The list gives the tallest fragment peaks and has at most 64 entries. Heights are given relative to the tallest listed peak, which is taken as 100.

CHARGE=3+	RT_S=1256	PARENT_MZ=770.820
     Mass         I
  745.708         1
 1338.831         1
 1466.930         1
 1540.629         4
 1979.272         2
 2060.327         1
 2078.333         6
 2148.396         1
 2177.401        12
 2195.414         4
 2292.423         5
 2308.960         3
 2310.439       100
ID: AVGKNKRLTKGGKKGAKKKVVD
Match confidence: about even
Peak identities:
1338.831 b13
1466.930 b14
1979.272 b19
2060.327 b20-H2O
2078.333 b20
2177.401 b21
2310.439 p

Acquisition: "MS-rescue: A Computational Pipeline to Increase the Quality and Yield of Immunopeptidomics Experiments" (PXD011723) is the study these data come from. Source organism: Homo sapiens. Recorded for this sample: strain: Jurkat; material: cells; health: T-cell acute lymphoblastic leukemia; treatment: lysis with sodium deoxycholate; dose: 0.25% (w/v); extract: HLA class I immunoprecipitation (W6/32); fraction: pooled odd fractions. Data were acquired on peptides that had not been treated with a protease. Spectra were acquired on Orbitrap Fusion Lumos.